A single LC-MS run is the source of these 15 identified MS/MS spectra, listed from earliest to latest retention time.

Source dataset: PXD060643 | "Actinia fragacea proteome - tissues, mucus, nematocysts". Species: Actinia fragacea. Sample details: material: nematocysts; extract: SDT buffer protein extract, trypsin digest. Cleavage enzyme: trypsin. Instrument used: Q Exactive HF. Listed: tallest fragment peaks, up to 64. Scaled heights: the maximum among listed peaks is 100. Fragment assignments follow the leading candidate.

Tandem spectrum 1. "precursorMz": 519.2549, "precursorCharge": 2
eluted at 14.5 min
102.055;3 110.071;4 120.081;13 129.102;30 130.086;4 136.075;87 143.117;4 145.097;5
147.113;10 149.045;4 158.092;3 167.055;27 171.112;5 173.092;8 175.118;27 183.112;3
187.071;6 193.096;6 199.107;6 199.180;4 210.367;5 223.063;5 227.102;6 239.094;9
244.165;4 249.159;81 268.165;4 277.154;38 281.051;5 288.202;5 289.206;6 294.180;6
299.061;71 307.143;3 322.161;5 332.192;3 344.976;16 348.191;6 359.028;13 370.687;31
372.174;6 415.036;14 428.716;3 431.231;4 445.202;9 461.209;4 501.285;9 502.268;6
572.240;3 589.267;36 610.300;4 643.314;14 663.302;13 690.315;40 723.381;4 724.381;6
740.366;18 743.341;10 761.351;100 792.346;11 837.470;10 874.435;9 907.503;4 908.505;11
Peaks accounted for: 136.075 = Imm-Y; 145.097 = internal-AT-28; 158.092 = y1-17; 173.092 = internal-AT; 175.118 = y1; 249.159 = a2; 277.154 = b2; 348.191 = b3; 372.174 = y8-18(2+); 428.716 = y9-18(2+); 431.231 = b4-18; 461.209 = y4; 502.268 = b5-18; 572.240 = y6-17; 589.267 = y6; 690.315 = y7; 743.341 = y8-18; 761.351 = y8; 874.435 = y9
Sequence: YLATAGGNDR, 99%
Mass error: +1.4 ppm | Backbone bonds with an ion: 6 of 9 | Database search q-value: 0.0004 | Order not shown by the fragments: A5-G6, G7-D9

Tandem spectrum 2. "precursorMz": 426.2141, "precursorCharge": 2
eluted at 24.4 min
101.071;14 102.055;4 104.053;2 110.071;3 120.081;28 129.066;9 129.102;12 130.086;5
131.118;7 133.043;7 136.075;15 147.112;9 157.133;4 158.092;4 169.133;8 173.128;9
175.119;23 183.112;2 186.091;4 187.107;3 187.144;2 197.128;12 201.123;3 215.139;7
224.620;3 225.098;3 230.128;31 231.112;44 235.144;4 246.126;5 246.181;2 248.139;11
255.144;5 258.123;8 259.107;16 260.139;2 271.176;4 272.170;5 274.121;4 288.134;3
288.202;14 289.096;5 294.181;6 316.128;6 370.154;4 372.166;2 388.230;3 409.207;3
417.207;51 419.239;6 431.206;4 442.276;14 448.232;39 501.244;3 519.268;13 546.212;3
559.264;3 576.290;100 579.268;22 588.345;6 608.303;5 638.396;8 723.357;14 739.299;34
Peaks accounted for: 101.071 = a1; 120.081 = Imm-F; 129.066 = internal-GA; 133.043 = Imm-C(cam); 158.092 = y1-17; 175.119 = y1; 246.126 = internal-C(+57.02)I-28; 248.139 = a2; 258.123 = b2-18; 259.107 = b2-17; 260.139 = y4(2+); 271.176 = y2-17; 274.121 = internal-C(+57.02)I; 288.202 = y2; 289.096 = internal-GAC(+57.02); 316.128 = b3-17; 417.207 = parent-18(2+); 431.206 = y3-17; 448.232 = y3; 519.268 = y4; 546.212 = b5-18; 559.264 = y5-17; 576.290 = y5; 723.357 = y6
Sequence: QFGAC(+57.02)IR, 99%
Mass error: +2.0 ppm | Backbone bonds with an ion: 6 of 6 | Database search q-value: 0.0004 | Order not shown by the fragments: none

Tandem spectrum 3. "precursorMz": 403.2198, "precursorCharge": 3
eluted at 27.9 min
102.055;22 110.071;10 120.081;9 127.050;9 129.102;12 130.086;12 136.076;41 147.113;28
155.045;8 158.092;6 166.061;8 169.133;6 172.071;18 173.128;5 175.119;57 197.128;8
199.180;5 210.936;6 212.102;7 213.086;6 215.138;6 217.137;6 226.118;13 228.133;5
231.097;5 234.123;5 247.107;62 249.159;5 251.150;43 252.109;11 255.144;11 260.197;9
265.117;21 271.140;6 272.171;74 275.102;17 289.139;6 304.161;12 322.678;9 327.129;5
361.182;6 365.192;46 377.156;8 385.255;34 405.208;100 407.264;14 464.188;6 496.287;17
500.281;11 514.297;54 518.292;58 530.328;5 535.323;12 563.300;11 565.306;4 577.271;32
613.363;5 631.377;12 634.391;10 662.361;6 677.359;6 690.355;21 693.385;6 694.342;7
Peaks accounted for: 102.055 = Imm-E; 110.071 = Imm-H; 158.092 = y1-17; 175.119 = y1; 251.150 = b2; 289.139 = b5(2+); 304.161 = y2; 327.129 = internal-NPD; 365.192 = b3; 405.208 = y3; 464.188 = internal-HNPD; 500.281 = y4-18; 518.292 = y4; 577.271 = b5; 613.363 = y5-18; 631.377 = y5; 662.361 = a6; 690.355 = b6
Sequence: IHNPDLLTER, 99%
Mass error: +1.6 ppm | Backbone bonds with an ion: 7 of 9 | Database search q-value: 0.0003 | Order not shown by the fragments: I1-H2, P4-D5

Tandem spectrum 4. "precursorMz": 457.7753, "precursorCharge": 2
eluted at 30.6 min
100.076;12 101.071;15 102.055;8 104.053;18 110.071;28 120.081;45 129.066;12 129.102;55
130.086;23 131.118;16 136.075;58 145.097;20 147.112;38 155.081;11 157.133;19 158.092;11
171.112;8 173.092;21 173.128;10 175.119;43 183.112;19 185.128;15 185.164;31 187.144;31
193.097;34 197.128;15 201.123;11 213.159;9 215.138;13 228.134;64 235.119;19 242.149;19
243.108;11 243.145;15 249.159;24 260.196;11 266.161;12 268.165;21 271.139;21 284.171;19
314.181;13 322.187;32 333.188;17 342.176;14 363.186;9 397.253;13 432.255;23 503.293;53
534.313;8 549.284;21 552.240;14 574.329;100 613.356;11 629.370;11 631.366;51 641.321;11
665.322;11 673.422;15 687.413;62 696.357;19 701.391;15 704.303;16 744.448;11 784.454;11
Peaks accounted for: 101.071 = a2; 129.066 = b2; 158.092 = y1-17; 175.119 = y1; 228.134 = b3; 242.149 = internal-AAV; 243.145 = y5-18(2+); 333.188 = y3; 432.255 = y4; 503.293 = y5; 574.329 = y6; 687.413 = y7
Sequence: GAVLAAVASR, 99%
Mass error: +1.7 ppm | Backbone bonds with an ion: 7 of 9 | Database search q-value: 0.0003 | Order not shown by the fragments: G1-A2, A8-S9

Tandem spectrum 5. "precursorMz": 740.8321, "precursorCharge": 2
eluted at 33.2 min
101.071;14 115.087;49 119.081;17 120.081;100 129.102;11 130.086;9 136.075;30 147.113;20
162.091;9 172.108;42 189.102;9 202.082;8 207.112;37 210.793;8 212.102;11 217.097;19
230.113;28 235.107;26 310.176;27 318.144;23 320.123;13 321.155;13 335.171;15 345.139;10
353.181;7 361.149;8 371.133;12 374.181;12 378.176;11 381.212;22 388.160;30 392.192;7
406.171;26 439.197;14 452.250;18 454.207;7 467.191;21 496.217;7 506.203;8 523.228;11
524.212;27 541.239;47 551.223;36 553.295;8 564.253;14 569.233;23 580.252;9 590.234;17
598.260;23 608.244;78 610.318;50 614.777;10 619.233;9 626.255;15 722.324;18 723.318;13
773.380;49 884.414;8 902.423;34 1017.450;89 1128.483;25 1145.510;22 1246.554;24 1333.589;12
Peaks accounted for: 101.071 = Imm-Q; 120.081 = Imm-F; 129.102 = y1-18; 130.086 = y1-17; 136.075 = Imm-Y; 147.113 = y1; 207.112 = a2; 212.102 = internal-TQ-18; 217.097 = b2-18; 230.113 = internal-TQ; 235.107 = b2; 310.176 = y2; 318.144 = b3-18; 345.139 = internal-TQD; 381.212 = y3; 452.250 = y4; 553.295 = y5; 564.253 = y10-18(2+); 610.318 = y6; 614.777 = y11-18(2+); 773.380 = y7; 884.414 = y8-18; 902.423 = y8; 1017.450 = y9; 1128.483 = y10-17; 1145.510 = y10; 1246.554 = y11; 1333.589 = y12
Sequence: FSTQDEYGTAAYK, 99%
Mass error: -1.4 ppm | Backbone bonds with an ion: 12 of 12 | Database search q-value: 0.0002 | Order not shown by the fragments: none

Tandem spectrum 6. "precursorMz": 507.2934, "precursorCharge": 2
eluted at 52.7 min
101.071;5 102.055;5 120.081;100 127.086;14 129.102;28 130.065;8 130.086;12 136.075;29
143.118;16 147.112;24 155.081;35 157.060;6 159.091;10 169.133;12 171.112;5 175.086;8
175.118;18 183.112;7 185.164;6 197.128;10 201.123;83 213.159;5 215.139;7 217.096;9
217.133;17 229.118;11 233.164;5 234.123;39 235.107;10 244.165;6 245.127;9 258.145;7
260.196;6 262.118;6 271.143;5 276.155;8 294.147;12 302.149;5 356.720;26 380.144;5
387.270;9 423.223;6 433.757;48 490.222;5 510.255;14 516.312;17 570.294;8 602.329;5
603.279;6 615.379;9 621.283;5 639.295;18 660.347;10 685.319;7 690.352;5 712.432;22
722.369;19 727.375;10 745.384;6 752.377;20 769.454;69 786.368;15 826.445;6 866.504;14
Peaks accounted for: 102.055 = Imm-E; 120.081 = Imm-F; 175.118 = y1; 217.133 = a2; 245.127 = b2; 302.149 = b3; 356.720 = y6(2+); 387.270 = y3; 433.757 = y8(2+); 516.312 = y4; 615.379 = y5; 712.432 = y6; 769.454 = y7; 866.504 = y8
Sequence: FPGPVELVR, 99%
Mass error: +1.7 ppm | Backbone bonds with an ion: 7 of 8 | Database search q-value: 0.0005 | Order not shown by the fragments: L7-V8

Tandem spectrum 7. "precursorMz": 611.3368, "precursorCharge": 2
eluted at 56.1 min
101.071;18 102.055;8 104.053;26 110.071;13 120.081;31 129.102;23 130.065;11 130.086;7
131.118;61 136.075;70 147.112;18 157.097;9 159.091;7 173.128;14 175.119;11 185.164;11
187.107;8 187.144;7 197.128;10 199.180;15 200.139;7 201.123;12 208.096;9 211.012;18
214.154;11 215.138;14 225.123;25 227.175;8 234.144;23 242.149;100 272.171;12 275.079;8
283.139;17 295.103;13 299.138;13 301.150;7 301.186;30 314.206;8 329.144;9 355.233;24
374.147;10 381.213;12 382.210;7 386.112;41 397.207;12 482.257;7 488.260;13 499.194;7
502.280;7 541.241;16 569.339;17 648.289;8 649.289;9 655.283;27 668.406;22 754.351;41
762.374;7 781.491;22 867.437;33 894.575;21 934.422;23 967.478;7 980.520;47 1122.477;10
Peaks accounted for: 101.071 = Imm-Q; 120.081 = Imm-F; 129.102 = y1-18; 130.086 = y1-17; 147.112 = y1; 214.154 = a2; 225.123 = b2-17; 234.144 = y2; 242.149 = b2; 355.233 = b3; 374.147 = internal-VNC(+57.02); 381.213 = y3; 541.241 = y4; 655.283 = y5; 754.351 = y6; 867.437 = y7; 980.520 = y8
Sequence: LQLIVNC(+57.02)FSK, 99%
Mass error: +0.3 ppm | Backbone bonds with an ion: 8 of 9 | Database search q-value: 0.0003 | Order not shown by the fragments: L1-Q2
Further peaks fit a co-eluting peptide: GDGVILVSPPLR (2+), giving 175.119 = y1; 329.144 = b4; 569.339 = y5; 668.406 = y6; 781.491 = y7; 894.575 = y8

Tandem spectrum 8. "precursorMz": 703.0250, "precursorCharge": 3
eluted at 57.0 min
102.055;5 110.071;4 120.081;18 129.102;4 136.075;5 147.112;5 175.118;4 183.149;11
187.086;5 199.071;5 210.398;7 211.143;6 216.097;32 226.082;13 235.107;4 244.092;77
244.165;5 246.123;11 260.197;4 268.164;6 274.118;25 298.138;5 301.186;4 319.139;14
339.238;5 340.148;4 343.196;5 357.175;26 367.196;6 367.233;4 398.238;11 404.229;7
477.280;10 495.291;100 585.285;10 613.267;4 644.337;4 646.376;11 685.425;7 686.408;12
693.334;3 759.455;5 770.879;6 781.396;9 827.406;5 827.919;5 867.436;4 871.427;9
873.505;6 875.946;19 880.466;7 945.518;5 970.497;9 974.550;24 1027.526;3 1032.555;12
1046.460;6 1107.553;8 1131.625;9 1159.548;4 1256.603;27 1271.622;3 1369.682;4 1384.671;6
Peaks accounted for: 102.055 = Imm-E; 110.071 = Imm-H; 120.081 = Imm-F; 129.102 = y1-18; 136.075 = Imm-Y; 147.112 = y1; 183.149 = internal-IP-28; 211.143 = internal-IP; 216.097 = a2; 226.082 = b2-18; 244.092 = b2; 244.165 = y2; 268.164 = internal-PLG; 301.186 = y3; 340.148 = b3-17; 357.175 = b3; 367.233 = internal-PLGV; 398.238 = y4; 495.291 = y5; 644.337 = internal-PLGVNY; 770.879 = y14(2+); 867.436 = y16-17(2+); 871.427 = y8; 875.946 = y16(2+); 970.497 = y9; 1107.553 = y10; 1384.671 = y12
Sequence: NEIPLGVNYHVFNDPPGPK, 99%
Mass error: -0.1 ppm | Backbone bonds with an ion: 12 of 18 | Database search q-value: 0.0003 | Order not shown by the fragments: N1-E2, P4-L5, G6-V7, N8-Y9, F12-D14

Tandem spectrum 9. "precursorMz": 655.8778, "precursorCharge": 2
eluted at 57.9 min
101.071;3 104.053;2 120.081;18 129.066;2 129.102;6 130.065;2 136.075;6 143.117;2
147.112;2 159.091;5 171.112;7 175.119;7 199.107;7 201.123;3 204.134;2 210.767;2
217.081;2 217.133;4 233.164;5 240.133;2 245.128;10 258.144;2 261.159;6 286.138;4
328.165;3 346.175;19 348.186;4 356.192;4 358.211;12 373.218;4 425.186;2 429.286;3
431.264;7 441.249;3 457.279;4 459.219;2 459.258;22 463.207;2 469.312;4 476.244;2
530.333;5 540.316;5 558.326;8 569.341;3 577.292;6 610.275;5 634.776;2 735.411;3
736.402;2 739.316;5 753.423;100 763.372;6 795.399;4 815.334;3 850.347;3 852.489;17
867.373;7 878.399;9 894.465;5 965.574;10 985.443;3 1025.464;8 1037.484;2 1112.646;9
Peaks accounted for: 120.081 = Imm-F; 171.112 = a2; 175.119 = y1; 199.107 = b2; 217.133 = internal-PF-28; 233.164 = internal-FL-28; 245.128 = internal-PF; 261.159 = internal-FL; 328.165 = b3-18; 346.175 = b3; 356.192 = y3-17; 358.211 = internal-PFL; 373.218 = y3; 431.264 = a4; 441.249 = b4-18; 457.279 = internal-PFLV; 459.258 = b4; 530.333 = a5; 540.316 = b5-18; 558.326 = b5; 569.341 = y5; 735.411 = y7-18; 736.402 = y7-17; 753.423 = y7; 852.489 = y8; 965.574 = y9; 1112.646 = y10
Sequence: TPFLVPSPVPTR, 99%
Mass error: +1.2 ppm | Backbone bonds with an ion: 7 of 11 | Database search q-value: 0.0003 | Order not shown by the fragments: T1-P2, P6-S7, P8-V9, P10-T11
Further peaks fit a co-eluting peptide: KYTFDC(+57.02)IGIQEFC(+57.02)QR (3+), giving 463.207 = y3; 610.275 = y4; 739.316 = y5; 815.334 = b6; 867.373 = y6; 985.443 = b8; 1037.484 = y8

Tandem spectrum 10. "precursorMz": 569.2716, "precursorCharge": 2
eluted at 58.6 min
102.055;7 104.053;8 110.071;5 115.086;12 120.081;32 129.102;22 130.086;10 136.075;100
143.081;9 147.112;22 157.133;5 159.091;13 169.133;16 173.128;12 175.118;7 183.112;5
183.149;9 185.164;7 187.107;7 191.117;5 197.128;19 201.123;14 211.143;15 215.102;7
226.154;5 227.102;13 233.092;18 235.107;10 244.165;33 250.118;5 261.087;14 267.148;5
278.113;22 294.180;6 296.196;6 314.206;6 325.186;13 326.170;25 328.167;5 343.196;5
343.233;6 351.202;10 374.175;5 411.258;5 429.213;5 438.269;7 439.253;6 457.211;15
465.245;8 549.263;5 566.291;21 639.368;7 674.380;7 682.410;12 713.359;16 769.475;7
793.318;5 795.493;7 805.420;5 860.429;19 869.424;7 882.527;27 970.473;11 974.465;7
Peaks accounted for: 120.081 = Imm-F; 129.102 = y1-18; 130.086 = y1-17; 136.075 = Imm-Y; 147.112 = y1; 250.118 = a2; 261.087 = b2-17; 278.113 = b2; 294.180 = y2; 351.202 = y3; 465.245 = y4; 549.263 = y5-17; 566.291 = y5; 713.359 = y6; 860.429 = y7; 974.465 = y8
Sequence: YNFFTNGFK, 99%
Mass error: -0.4 ppm | Backbone bonds with an ion: 8 of 8 | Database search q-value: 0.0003 | Order not shown by the fragments: none

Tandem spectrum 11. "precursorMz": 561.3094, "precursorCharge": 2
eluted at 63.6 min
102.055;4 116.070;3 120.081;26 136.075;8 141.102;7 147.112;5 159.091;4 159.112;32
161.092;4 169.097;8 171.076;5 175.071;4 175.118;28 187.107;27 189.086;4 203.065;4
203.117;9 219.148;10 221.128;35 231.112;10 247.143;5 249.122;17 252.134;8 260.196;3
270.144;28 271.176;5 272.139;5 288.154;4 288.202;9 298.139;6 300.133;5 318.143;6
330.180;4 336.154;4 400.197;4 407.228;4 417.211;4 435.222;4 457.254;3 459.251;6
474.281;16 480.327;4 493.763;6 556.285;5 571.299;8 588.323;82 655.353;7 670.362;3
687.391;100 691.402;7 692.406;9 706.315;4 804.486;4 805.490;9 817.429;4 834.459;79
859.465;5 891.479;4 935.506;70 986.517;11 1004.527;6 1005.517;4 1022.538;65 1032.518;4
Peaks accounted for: 120.081 = Imm-F; 159.091 = Imm-W; 159.112 = a2; 161.092 = internal-ST-28; 169.097 = b2-18; 171.076 = internal-ST-18; 175.118 = y1; 187.107 = b2; 189.086 = internal-ST; 219.148 = internal-FV-28; 221.128 = internal-TF-28; 231.112 = internal-TF-18; 247.143 = internal-FV; 249.122 = internal-TF; 270.144 = b3-18; 271.176 = y2-17; 288.154 = b3; 288.202 = y2; 318.143 = internal-STF-18; 336.154 = internal-STF; 400.197 = internal-VNW; 407.228 = a4; 417.211 = b4-18; 435.222 = b4; 457.254 = y3-17; 459.251 = y7-18(2+); 474.281 = y3; 571.299 = y4-17; 588.323 = y4; 670.362 = y5-17; 687.391 = y5; 817.429 = y6-17; 834.459 = y6; 935.506 = y7; 1004.527 = y8-18; 1005.517 = y8-17; 1022.538 = y8
Sequence: VSTFVNWLR, 99%
Mass error: +1.2 ppm | Backbone bonds with an ion: 8 of 8 | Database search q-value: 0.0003 | Order not shown by the fragments: none

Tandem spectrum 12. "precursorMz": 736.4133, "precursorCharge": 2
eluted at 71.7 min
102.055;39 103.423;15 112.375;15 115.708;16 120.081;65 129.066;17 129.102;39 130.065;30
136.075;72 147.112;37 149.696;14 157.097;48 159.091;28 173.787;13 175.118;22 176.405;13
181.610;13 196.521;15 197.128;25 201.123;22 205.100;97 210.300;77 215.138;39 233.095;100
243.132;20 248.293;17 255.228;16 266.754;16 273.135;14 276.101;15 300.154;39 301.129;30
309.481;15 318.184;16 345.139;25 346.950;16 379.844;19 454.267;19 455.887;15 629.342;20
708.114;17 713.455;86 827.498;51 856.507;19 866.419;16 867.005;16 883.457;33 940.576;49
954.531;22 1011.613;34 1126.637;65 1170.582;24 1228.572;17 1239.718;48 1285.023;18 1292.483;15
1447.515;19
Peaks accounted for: 129.102 = y1-18; 147.112 = y1; 205.100 = a2; 233.095 = b2; 300.154 = internal-IDA; 318.184 = a3; 454.267 = internal-PASVV; 713.455 = y7; 827.498 = y8; 940.576 = y9; 1011.613 = y10; 1126.637 = y11; 1239.718 = y12
Sequence: TMIDALNPASVVLK, 99%
Mass error: +0.3 ppm | Backbone bonds with an ion: 7 of 13 | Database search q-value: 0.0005 | Order not shown by the fragments: T1-M2, P8-L13

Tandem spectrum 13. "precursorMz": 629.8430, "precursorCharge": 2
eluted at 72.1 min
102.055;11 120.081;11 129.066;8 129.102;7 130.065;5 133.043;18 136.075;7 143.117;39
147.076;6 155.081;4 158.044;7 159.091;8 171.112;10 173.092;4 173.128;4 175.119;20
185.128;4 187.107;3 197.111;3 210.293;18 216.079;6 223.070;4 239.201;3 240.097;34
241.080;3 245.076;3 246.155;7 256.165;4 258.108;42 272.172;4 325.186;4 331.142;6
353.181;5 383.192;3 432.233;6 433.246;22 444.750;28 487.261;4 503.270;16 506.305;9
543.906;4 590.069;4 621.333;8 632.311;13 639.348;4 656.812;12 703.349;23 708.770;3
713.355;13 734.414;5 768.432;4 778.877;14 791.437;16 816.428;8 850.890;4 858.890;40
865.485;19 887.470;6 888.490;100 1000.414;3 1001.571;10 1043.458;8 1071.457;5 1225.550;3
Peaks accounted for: 102.055 = a1; 120.081 = Imm-F; 143.117 = internal-GL-28; 155.081 = internal-PG; 171.112 = internal-GL; 175.119 = y1; 240.097 = b2-18; 241.080 = b2-17; 246.155 = y2; 258.108 = b2; 353.181 = b3-18; 383.192 = internal-PGLD; 444.750 = y8(2+); 506.305 = y4; 621.333 = y5; 734.414 = y6; 791.437 = y7; 888.490 = y8; 1001.571 = y9
Sequence: EQLPGLDLFAR, 99%
Mass error: -0.2 ppm | Backbone bonds with an ion: 8 of 10 | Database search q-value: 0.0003 | Order not shown by the fragments: E1-Q2, L8-F9

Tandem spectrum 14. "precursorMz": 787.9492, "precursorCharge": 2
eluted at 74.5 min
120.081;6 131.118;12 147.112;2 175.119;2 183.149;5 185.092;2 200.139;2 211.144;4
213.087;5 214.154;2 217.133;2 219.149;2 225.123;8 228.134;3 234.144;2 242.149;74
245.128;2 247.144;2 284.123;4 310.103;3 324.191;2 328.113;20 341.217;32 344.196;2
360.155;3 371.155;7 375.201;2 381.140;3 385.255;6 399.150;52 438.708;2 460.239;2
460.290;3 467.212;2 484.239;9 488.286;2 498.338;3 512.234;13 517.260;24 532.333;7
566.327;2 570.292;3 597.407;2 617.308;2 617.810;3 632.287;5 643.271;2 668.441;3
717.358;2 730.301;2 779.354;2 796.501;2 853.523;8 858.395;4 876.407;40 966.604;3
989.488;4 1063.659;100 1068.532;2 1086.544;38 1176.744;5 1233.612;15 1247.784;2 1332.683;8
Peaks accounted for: 175.119 = y1; 183.149 = internal-IP-28; 185.092 = a2; 211.144 = internal-IP; 213.087 = b2; 284.123 = internal-PDA; 310.103 = b3-18; 328.113 = b3; 371.155 = a4; 381.140 = b4-18; 385.255 = y3; 399.150 = b4; 484.239 = a5; 498.338 = y4; 512.234 = b5; 532.333 = y10(2+); 566.327 = internal-PLGQAV; 597.407 = y5; 668.441 = y6; 796.501 = y7; 853.523 = y8; 966.604 = y9; 1063.659 = y10; 1176.744 = y11; 1247.784 = y12
Sequence: DPDAIPLGQAVLPLR, 99%
Mass error: +0.7 ppm | Backbone bonds with an ion: 12 of 14 | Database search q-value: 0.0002 | Order not shown by the fragments: D1-P2, P13-L14

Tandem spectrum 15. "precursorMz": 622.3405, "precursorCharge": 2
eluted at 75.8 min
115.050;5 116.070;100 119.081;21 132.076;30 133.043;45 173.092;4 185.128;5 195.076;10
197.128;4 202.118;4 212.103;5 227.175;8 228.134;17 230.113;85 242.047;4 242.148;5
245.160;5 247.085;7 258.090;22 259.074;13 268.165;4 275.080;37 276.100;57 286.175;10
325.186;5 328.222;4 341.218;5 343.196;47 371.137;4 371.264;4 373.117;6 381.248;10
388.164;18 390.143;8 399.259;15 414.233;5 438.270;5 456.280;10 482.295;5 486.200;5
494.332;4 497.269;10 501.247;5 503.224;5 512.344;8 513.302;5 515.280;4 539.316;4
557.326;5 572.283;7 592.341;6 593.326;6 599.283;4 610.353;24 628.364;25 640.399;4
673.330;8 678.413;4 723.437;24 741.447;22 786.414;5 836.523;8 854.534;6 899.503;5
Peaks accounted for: 116.070 = y1; 133.043 = Imm-C(cam); 173.092 = internal-TA; 185.128 = internal-AL; 202.118 = a2; 212.103 = b2-18; 227.175 = internal-LL; 228.134 = internal-LN; 230.113 = b2; 242.148 = internal-QL; 247.085 = internal-NC(+57.02)-28; 258.090 = y2-18; 268.165 = internal-LTA-18; 275.080 = internal-NC(+57.02); 276.100 = y2; 286.175 = internal-LTA; 325.186 = b3-18; 328.222 = internal-LLT; 341.218 = internal-LLN; 343.196 = b3; 373.117 = y3-17; 388.164 = internal-LNC(+57.02); 390.143 = y3; 399.259 = internal-LLTA; 438.270 = b4-18; 456.280 = b4; 486.200 = y4-17; 501.247 = internal-LLNC(+57.02); 503.224 = y4; 539.316 = b5-18; 557.326 = b5; 599.283 = y5-17; 610.353 = b6-18; 628.364 = b6; 723.437 = b7-18; 741.447 = b7; 836.523 = b8-18; 854.534 = b8
Sequence: TQLLTALLNC(+57.02)P, 99%
Mass error: +1.8 ppm | Backbone bonds with an ion: 9 of 10 | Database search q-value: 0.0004 | Order not shown by the fragments: T1-Q2